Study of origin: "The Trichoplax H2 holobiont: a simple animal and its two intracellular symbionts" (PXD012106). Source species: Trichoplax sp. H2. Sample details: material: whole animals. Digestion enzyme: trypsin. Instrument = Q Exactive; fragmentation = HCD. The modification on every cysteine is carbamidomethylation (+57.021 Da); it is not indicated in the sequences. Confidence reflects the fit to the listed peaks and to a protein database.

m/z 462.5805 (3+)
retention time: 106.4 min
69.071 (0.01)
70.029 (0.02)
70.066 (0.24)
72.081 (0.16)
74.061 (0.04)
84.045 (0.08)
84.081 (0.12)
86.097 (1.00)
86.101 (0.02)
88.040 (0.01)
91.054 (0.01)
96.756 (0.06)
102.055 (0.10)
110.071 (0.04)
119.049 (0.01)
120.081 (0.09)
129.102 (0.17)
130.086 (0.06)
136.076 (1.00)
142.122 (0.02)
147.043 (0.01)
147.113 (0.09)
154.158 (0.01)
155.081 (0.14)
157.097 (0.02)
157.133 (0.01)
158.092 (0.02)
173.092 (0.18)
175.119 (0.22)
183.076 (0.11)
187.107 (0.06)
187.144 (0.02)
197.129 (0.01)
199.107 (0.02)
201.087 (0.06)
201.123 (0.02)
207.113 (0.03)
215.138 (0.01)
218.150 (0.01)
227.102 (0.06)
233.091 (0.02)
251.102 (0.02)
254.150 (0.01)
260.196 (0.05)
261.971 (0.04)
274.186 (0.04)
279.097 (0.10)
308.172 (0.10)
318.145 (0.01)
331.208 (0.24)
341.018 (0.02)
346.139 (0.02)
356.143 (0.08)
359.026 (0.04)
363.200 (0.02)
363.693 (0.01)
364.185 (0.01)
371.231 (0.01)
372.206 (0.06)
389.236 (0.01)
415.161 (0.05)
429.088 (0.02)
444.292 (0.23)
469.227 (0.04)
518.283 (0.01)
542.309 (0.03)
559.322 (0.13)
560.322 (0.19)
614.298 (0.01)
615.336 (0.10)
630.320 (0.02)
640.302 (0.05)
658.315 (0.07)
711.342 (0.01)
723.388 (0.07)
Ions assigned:
- 147.113: y1
- 74.061: y1++
- 260.196: y2
- 389.236: y3
- 518.283: y4
- 615.336: y5
- 308.172: y5++
- 658.315: b6
- 129.102: y1-H2O
- 130.086: y1-NH3
- 371.231: y3-H2O
- 640.302: b6-H2O
- 201.123: a2
- 630.320: a6
- 356.143: int(PEE)
- 469.227: int(LPEE)
- 70.066: imm. P
- 84.045: imm. E-H2O
- 84.081: imm. K-NH3
- 86.097: imm. L/I
- 88.040: imm. D
- 102.055: imm. E
Interpretation: LDRDGTLPEELK
Reliability: confident
PTMs: none
Formula: C59H100N16O22
Precursor mass error: -0.1 ppm
Cleavages seen: 6 of 11
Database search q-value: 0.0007
Protein match: Lipoxygenase domain-containing protein (TRIADDRAFT_50085, B3RT70)
Protein positions: 425-436
Precursor neutral mass: 1384.720 Da